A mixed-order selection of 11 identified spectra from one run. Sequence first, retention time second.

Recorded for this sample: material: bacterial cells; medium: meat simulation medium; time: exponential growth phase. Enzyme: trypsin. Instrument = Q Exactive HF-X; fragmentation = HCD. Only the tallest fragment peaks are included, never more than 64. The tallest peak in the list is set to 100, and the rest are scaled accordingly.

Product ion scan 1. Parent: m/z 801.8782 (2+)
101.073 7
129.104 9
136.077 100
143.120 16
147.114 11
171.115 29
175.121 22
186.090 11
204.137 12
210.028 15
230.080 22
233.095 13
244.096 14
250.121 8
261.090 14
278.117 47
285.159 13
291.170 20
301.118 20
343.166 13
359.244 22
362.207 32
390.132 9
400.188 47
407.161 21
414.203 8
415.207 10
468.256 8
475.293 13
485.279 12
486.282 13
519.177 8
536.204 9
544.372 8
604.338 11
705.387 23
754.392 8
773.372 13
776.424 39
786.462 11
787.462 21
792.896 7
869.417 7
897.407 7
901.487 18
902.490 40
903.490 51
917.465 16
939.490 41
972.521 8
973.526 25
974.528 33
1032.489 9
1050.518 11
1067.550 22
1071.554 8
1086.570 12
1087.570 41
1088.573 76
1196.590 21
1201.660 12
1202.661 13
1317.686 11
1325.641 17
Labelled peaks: 147.114 [y1 +K], 204.137 [y2 +G], 291.170 [y3 +S], 362.207 [y4 +A], 475.293 [y5 +I], 604.338 [y6 +E], 705.387 [y7 +T], 776.424 [y8 +A], 939.490 [y9 +Y], 1067.550 [y10 +Q], 1196.590 [y11 +E], 1325.641 [y12 +E], 278.117 [b2 +YN], 407.161 [b3 +E], 536.204 [b4 +E], 129.104 [y1-H2O], 1050.518 [y10-NH3], 261.090 [b2-NH3], 390.132 [b3-NH3], 519.177 [b4-NH3], 250.121 [a2], 101.073 [Q immonium], 136.077 [Y immonium]
Peptide: YNEEQYATEIASGK
Reliability: 0.99
RT (min): 42.3

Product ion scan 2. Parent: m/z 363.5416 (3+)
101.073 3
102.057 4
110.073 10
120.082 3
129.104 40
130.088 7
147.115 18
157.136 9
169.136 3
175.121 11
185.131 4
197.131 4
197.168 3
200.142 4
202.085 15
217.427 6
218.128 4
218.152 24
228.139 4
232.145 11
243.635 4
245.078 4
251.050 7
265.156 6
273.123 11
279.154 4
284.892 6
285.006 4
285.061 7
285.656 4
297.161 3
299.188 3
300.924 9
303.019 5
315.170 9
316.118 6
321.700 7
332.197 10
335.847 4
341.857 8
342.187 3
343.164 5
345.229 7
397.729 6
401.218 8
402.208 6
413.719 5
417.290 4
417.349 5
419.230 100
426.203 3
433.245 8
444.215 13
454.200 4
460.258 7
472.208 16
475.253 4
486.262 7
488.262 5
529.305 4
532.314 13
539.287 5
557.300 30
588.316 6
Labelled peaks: 147.115 [y1 +K], 218.152 [y2 +A], 332.197 [y3 +N], 419.230 [y4 +S], 532.314 [y5 +I], 488.262 [y9++], 486.262 [b4], 243.635 [b4++], 557.300 [b5 +A], 279.154 [b5++], 129.104 [y1-H2O], 130.088 [y1-NH3], 200.142 [y2-H2O], 315.170 [y3-NH3], 401.218 [y4-H2O], 402.208 [y4-NH3], 539.287 [b5-H2O], 529.305 [a5], 157.136 [internal AI-CO], 185.131 [internal AI], 202.085 [internal SN], 245.078 [internal ED], 273.123 [internal SNA], 316.118 [internal EDA], 444.215 [internal KEDA], 102.057 [E immonium]
Peptide: LKEDAISNAK
Reliability: 0.99
RT (min): 25.7

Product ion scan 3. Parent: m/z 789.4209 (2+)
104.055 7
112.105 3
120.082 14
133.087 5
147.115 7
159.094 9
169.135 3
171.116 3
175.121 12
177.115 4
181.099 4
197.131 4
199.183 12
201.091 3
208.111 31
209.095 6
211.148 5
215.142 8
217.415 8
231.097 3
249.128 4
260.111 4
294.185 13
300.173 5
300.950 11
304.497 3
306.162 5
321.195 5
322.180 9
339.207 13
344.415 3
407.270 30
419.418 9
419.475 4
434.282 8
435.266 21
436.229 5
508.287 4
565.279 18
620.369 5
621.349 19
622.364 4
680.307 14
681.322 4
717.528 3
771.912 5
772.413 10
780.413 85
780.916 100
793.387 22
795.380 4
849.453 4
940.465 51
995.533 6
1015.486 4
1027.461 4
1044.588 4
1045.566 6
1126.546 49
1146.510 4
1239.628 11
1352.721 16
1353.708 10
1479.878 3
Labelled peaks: 175.121 [y1 +R], 565.279 [y4 +EFN], 680.307 [y5 +D], 793.387 [y6 +L], 940.465 [y7 +F], 1126.546 [y8 +W], 1239.628 [y9 +I], 1352.721 [y10 +I], 339.207 [b3 +QPI], 208.111 [b2-H2O], 209.095 [b2-NH3], 321.195 [b3-H2O], 322.180 [b3-NH3], 434.282 [b4-H2O], 435.266 [b4-NH3], 620.369 [b5-H2O], 621.349 [b5-NH3], 780.413 [precursor-H2O++], 211.148 [internal PI], 300.173 [internal IW], 120.082 [F immonium], 159.094 [W immonium], 780.916 [precursor-H2O++ isotope]
Peptide: QPIIWFLDEFNR
Reliability: 0.99
RT (min): 66.6

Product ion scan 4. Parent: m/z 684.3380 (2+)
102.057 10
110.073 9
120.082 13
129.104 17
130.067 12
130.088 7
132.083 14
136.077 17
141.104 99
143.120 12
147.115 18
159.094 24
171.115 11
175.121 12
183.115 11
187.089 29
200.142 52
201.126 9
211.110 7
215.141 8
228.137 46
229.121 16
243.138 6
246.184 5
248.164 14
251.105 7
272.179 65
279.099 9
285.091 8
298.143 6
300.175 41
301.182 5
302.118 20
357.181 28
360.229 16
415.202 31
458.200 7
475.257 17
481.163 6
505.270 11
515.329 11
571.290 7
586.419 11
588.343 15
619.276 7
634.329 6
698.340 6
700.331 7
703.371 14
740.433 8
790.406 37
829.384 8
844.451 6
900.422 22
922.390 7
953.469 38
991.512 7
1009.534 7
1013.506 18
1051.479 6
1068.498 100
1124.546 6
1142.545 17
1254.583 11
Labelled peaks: 147.115 [y1 +K], 246.184 [y2 +V], 360.229 [y3 +N], 475.257 [y4 +D], 588.343 [y5 +I], 703.371 [y6 +D], 790.406 [y7 +S], 953.469 [y8 +Y], 1068.498 [y9 +D], 1254.583 [y10 +W], 300.175 [b2 +LW], 415.202 [b3 +D], 129.104 [y1-H2O], 130.088 [y1-NH3], 1051.479 [y9-NH3], 619.276 [y10-NH3++], 272.179 [a2], 201.126 [internal DI-CO], 229.121 [internal DI], 251.105 [internal YS], 279.099 [internal DY], 302.118 [internal WD], 481.163 [internal DYSD], 136.077 [Y immonium], 159.094 [W immonium]
Peptide: LWDYSDIDNVK
Reliability: 0.99
RT (min): 49.8

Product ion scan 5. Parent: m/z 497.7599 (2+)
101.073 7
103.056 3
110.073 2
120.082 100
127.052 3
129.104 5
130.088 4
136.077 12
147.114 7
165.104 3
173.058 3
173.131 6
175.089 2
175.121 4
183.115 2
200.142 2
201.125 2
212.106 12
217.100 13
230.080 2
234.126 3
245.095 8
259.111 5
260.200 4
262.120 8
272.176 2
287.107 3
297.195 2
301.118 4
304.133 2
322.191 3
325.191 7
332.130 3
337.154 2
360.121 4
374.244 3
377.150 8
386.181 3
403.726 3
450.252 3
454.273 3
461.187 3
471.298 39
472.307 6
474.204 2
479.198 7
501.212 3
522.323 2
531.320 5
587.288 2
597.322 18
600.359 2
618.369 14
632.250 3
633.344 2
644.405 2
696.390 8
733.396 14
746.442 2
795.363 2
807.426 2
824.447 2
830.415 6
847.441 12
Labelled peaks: 147.114 [y1 +K], 260.200 [y2 +I], 374.244 [y3 +N], 471.298 [y4 +P], 618.369 [y5 +F], 733.396 [y6 +D], 847.441 [y7 +N], 262.120 [b2 +FN], 377.150 [b3 +D], 129.104 [y1-H2O], 130.088 [y1-NH3], 454.273 [y4-NH3], 830.415 [y7-NH3], 245.095 [b2-NH3], 360.121 [b3-NH3], 234.126 [a2], 212.106 [internal PN], 230.080 [internal ND], 325.191 [internal PNI], 474.204 [internal NDFP], 120.082 [F immonium]
Peptide: FNDFPNIK
Reliability: 0.99
RT (min): 45.2

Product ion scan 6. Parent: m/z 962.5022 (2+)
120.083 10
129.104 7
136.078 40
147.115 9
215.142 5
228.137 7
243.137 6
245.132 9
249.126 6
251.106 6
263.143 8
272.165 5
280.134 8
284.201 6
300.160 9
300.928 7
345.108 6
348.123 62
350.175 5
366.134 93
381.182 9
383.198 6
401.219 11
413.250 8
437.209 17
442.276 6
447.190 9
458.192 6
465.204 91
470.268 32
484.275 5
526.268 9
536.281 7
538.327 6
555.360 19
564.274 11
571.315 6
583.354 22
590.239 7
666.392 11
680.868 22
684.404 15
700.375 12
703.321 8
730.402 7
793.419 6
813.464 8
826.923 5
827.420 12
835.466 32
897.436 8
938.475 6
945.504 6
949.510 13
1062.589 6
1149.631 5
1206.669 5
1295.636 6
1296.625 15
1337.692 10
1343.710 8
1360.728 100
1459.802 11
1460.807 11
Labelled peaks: 147.115 [y1 +K], 835.466 [y7], 949.510 [y8 +N], 1062.589 [y9 +L], 1149.631 [y10 +S], 1360.728 [y12 +PN], 680.868 [y12++], 1459.802 [y13 +V], 730.402 [y13++], 366.134 [b3 +DSY], 465.204 [b4 +V], 564.274 [b5 +V], 129.104 [y1-H2O], 1343.710 [y12-NH3], 348.123 [b3-H2O], 447.190 [b4-H2O], 437.209 [a4], 536.281 [a5], 228.137 [internal LN], 251.106 [internal SY], 263.143 [internal YV], 350.175 [internal SYV], 526.268 [internal PNSLN], 136.078 [Y immonium], 1460.807 [y13 isotope]
Peptide: DSYVVPNSLNPSLDYLK
Reliability: 0.99
RT (min): 55.8

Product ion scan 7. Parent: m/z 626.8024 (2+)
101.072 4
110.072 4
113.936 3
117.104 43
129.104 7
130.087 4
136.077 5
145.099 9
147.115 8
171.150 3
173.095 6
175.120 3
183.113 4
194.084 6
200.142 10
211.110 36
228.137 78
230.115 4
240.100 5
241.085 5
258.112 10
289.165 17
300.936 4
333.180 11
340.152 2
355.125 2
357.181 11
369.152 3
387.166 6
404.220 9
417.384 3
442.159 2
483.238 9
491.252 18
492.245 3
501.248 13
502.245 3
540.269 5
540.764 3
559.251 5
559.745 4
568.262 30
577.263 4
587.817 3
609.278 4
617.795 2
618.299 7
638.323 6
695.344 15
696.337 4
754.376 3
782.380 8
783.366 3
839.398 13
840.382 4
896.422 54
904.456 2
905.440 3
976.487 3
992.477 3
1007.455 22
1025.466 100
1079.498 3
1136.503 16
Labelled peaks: 147.115 [y1 +K], 333.180 [y3 +GE], 404.220 [y4 +A], 491.252 [y5 +S], 638.323 [y6 +F], 695.344 [y7 +G], 782.380 [y8 +S], 839.398 [y9 +G], 896.422 [y10 +G], 1025.466 [y11 +E], 577.263 [y12++ +Q], 228.137 [b2 +VQ], 357.181 [b3 +E], 129.104 [y1-H2O], 130.087 [y1-NH3], 1007.455 [y11-H2O], 1136.503 [y12-NH3], 568.262 [y12-H2O++], 211.110 [b2-NH3], 340.152 [b3-NH3], 200.142 [a2], 617.795 [precursor-H2O++], 230.115 [internal QE-CO], 240.100 [internal QE-H2O], 258.112 [internal QE], 101.072 [Q immonium]
Peptide: VQEGGSGFSAGEK
Reliability: 0.99
RT (min): 28.0

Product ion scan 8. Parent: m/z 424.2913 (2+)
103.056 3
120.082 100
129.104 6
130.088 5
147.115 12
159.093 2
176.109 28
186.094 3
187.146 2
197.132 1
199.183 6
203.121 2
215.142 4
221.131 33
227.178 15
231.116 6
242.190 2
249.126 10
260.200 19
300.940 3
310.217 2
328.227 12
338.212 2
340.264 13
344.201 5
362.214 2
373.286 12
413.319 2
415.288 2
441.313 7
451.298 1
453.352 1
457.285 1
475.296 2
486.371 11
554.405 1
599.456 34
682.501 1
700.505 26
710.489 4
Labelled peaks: 147.115 [y1 +K], 260.200 [y2 +I], 373.286 [y3 +I], 486.371 [y4 +L], 599.456 [y5 +L], 700.505 [y6 +T], 249.126 [b2 +FT], 362.214 [b3 +L], 475.296 [b4 +L], 129.104 [y1-H2O], 130.088 [y1-NH3], 242.190 [y2-H2O], 682.501 [y6-H2O], 231.116 [b2-H2O], 344.201 [b3-H2O], 457.285 [b4-H2O], 221.131 [a2], 415.288 [precursor-H2O++], 187.146 [internal TL-CO], 197.132 [internal TL-H2O], 199.183 [internal LL-CO], 215.142 [internal TL], 227.178 [internal LL], 310.217 [internal TLL-H2O], 328.227 [internal TLL], 340.264 [internal LLI], 441.313 [internal TLLI], 453.352 [internal LLII], 120.082 [F immonium]
Peptide: FTLLIIK
Reliability: 0.99
RT (min): 57.8

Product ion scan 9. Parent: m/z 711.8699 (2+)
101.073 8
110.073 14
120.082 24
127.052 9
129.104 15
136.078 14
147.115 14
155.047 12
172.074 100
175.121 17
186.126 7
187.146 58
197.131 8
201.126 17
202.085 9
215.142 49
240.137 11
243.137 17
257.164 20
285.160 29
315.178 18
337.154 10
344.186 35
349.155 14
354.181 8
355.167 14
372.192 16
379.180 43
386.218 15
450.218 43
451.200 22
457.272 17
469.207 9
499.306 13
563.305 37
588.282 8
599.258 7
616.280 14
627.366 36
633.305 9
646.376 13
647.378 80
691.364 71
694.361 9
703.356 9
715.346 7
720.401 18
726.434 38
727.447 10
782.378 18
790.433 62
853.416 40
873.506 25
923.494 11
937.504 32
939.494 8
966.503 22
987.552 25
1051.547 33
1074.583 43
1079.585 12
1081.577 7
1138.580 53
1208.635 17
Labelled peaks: 175.121 [y1 +R], 379.180 [y3 +GM(ox)], 450.218 [y4 +A], 563.305 [y5 +L], 691.364 [y6 +Q], 790.433 [y7 +V], 937.504 [y8 +F], 1051.547 [y9 +N], 1138.580 [y10 +S], 172.074 [b2 +GN], 285.160 [b3 +I], 372.192 [b4 +S], 633.305 [b6 +NF], 386.218 [y4-CH4SO], 499.306 [y5-CH4SO], 627.366 [y6-CH4SO], 726.434 [y7-CH4SO], 873.506 [y8-CH4SO], 987.552 [y9-CH4SO], 1074.583 [y10-CH4SO], 155.047 [b2-NH3], 354.181 [b4-H2O], 355.167 [b4-NH3], 469.207 [b5-NH3], 616.280 [b6-NH3], 715.346 [b7-NH3], 257.164 [a3], 703.356 [precursor-NH3++], 201.126 [internal IS], 202.085 [internal SN], 349.155 [internal SNF], 101.073 [Q immonium], 120.082 [F immonium]
Peptide: GNISNFVQLAGM(ox)R
Reliability: 0.99
Likely co-fragmented peptide: TIELIASENFASK (2+, m/z 711.88): 147.115 [y1], 215.142 [b2], 344.186 [b3], 457.272 [b4], 782.378 [y7], 853.416 [y8], 966.503 [y9], 1079.585 [y10], 1208.635 [y11]
RT (min): 50.6

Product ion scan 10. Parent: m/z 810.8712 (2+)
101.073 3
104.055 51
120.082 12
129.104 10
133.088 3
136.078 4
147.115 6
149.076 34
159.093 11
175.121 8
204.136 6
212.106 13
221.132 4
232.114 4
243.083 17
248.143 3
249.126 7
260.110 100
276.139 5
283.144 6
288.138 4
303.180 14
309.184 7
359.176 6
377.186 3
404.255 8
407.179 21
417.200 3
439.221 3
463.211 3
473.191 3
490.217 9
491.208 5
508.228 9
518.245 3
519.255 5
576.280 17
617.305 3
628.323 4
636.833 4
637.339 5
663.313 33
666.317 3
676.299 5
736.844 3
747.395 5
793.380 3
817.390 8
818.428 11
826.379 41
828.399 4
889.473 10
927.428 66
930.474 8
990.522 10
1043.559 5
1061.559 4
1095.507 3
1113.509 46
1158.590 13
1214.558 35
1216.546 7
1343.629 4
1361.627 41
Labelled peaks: 175.121 [y1 +R], 303.180 [y2 +Q], 519.255 [y4 +SE], 576.280 [y5 +G], 663.313 [y6 +S], 826.379 [y7 +Y], 927.428 [y8 +T], 1113.509 [y9 +W], 1214.558 [y10 +T], 1361.627 [y11 +F], 260.110 [b2 +MQ], 407.179 [b3 +F], 508.228 [b4 +T], 1095.507 [y9-H2O], 1343.629 [y11-H2O], 243.083 [b2-NH3], 490.217 [b4-H2O], 676.299 [b5-H2O], 232.114 [a2], 221.132 [internal FT-CO], 248.143 [internal QF-CO], 249.126 [internal FT], 276.139 [internal QF], 288.138 [internal TW], 359.176 [internal QFT-H2O], 377.186 [internal QFT], 101.073 [Q immonium], 104.055 [M immonium], 120.082 [F immonium], 136.078 [Y immonium], 159.093 [W immonium]
Peptide: MQFTWTYSGSEQR
Reliability: 0.99
RT (min): 49.7

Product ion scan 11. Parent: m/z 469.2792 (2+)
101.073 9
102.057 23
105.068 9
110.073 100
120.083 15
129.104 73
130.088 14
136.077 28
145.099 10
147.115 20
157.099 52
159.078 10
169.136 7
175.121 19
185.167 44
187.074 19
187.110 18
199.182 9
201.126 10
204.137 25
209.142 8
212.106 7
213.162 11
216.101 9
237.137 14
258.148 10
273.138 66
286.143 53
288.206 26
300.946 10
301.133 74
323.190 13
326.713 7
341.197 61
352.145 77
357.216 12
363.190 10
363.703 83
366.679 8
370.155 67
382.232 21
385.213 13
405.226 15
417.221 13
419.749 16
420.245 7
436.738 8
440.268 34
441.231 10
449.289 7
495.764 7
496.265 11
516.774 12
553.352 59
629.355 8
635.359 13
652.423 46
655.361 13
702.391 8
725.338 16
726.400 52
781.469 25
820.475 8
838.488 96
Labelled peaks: 147.115 [y1 +K], 204.137 [y2 +G], 341.197 [y3 +H], 440.268 [y4 +V], 553.352 [y5 +I], 652.423 [y6 +V], 326.713 [y6++], 781.469 [y7 +E], 838.488 [y8 +G], 419.749 [y8++], 157.099 [b2 +VG], 286.143 [b3 +E], 385.213 [b4 +V], 130.088 [y1-NH3], 187.110 [y2-NH3], 382.232 [y7-H2O++], 820.475 [y8-H2O], 129.104 [a2], 258.148 [a3], 357.216 [a4], 159.078 [internal GE-CO], 185.167 [internal VI-CO], 187.074 [internal GE], 209.142 [internal VH-CO], 213.162 [internal VI], 237.137 [internal VH], 449.289 [internal VIVH], 102.057 [E immonium], 110.073 [H immonium]
Peptide: VGEVIVHGK
Reliability: 0.90
RT (min): 27.7